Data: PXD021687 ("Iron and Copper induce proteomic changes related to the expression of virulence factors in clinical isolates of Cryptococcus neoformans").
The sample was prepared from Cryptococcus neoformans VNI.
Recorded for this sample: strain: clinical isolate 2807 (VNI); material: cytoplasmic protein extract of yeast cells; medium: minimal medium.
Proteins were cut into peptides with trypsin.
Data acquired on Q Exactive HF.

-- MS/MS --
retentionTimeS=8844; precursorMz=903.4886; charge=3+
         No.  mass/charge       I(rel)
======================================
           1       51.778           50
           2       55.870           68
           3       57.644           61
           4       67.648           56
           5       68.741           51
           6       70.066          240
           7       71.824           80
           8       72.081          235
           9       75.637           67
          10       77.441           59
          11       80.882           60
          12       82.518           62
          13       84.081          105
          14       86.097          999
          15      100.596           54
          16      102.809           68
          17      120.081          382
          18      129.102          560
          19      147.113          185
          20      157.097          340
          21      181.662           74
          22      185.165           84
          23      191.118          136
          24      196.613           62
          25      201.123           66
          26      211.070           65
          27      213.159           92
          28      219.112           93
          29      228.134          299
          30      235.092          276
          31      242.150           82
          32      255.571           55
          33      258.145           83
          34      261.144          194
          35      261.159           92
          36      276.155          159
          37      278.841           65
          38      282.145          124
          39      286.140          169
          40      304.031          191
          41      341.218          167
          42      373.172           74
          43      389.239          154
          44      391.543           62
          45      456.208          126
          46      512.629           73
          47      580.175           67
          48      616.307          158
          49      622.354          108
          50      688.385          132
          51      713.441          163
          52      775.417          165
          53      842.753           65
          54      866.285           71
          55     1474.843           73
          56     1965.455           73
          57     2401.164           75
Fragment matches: {"147.113": "y1", "276.155": "y2", "389.239": "y3", "688.385": "y6", "775.417": "y7", "157.097": "b2", "286.140": "b3", "373.172": "b4", "456.208": "b5-H2O", "129.102": "a2", "258.145": "a3", "185.165": "int IV-CO", "201.123": "int LS", "213.159": "int IV", "242.150": "int IQ", "261.159": "int FI", "341.218": "int GAIV", "70.066": "immonium P", "72.081": "immonium V", "84.081": "immonium K-NH3", "86.097": "immonium L/I", "120.081": "immonium F"}
Candidate peptides:
* GVESTGAIVKPYFIQETLSAEVLEK	probable, 90%
PTMs: none
Theoretical neutral mass: 2707.4320 Da
Error: +4.4 ppm
Backbone bonds with an ion: 8 of 24
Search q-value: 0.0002
Source protein: NAD(P)H:quinone oxidoreductase, type IV (CNAG_03936, J9VJ61)
Stretches of unproven order: G1-V2, T5-L18, A20-V22